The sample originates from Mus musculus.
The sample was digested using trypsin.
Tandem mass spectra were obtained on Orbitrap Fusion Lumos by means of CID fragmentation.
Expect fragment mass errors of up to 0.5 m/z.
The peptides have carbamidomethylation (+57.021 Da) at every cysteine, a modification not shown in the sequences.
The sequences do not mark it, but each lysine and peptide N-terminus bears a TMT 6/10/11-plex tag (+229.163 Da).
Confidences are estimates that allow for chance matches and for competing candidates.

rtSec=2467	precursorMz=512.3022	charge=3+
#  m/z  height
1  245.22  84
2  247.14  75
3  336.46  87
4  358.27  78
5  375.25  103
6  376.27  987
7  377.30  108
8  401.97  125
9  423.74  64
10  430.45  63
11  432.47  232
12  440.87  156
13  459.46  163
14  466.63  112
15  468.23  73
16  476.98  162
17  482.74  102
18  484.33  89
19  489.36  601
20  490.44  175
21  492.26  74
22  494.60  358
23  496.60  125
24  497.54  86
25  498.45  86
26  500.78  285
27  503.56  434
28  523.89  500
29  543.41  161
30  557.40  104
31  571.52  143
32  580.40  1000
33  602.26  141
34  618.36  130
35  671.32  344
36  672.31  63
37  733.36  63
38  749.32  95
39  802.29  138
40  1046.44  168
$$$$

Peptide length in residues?
The peptide has 9 residues.

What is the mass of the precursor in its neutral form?
Neutral mass = 3 × (m/z − 1.00728) = 1533.885 Da.

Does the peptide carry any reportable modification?
No, none.

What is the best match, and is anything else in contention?
- TVLQMDELK (near certain)

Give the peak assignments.
376.27 [y1], 489.36 [y2], 245.22 [y2++], 618.36 [y3], 733.36 [y4], 496.60 [y6++], 430.45 [b2], 543.41 [b3], 671.32 [b4], 336.46 [b4++], 802.29 [b5], 401.97 [b5++], 459.46 [b6++], 1046.44 [b7], 523.89 [b7++], 580.40 [b8++], 423.74 [y5-H2O++], 571.52 [b8-H2O++], 377.30 [y1 13C], 490.44 [y2 13C], 672.31 [b4 13C]

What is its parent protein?
Exosome RNA helicase MTR4 (Mtrex, Q9CZU3), residues 842 to 850; it is shared, with other genes numbering 1.

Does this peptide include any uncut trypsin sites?
None were missed.

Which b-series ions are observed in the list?
b2, b3, b4, b5, b6, b7 and b8.